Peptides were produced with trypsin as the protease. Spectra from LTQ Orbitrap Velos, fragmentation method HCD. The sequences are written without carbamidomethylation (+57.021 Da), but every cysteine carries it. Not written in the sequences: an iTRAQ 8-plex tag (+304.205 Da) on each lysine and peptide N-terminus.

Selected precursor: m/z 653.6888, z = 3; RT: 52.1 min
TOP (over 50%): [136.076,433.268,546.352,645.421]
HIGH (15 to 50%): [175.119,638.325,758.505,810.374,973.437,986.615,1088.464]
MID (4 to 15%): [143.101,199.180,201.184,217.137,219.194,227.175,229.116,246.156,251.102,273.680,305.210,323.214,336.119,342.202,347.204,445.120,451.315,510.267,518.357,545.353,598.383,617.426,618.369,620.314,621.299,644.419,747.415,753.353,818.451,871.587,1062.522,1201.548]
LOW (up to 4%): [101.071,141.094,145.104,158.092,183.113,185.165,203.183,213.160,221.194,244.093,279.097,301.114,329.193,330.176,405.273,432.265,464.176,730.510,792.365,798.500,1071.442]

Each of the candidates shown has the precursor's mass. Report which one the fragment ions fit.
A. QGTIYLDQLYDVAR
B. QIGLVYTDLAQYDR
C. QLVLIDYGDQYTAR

Answer: C
In terms of matched b and y ions, the counts are 3 for A, 3 for B and 16 for C.

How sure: very strong, 99%
Annotation:
ion	m/z
imm. Q	101.071
imm. Y	136.076
y1-NH3	158.092
y1	175.119
internal LV-CO	185.165
internal LI-CO	199.180
internal LV	213.160
internal LI	227.175
internal ID	229.116
internal DQ	244.093
y2	246.156
internal DY-CO	251.102
internal DY	279.097
internal GDQ	301.114
whole tag	305.210
y3-H2O	329.193
y3-NH3	330.176
internal DYG	336.119
internal LID	342.202
y3	347.204
a1	405.273
b1	433.268
internal YGDQ	464.176
y4	510.267
a2	518.357
b2	546.352
a3	617.426
y5-H2O	620.314
y5-NH3	621.299
y5	638.325
b3	645.421
a4	730.510
y6	753.353
b4	758.505
y7-H2O	792.365
y7	810.374
b5	871.587
y8	973.437
b6	986.615
y9-NH3	1071.442
y9	1088.464
y10	1201.548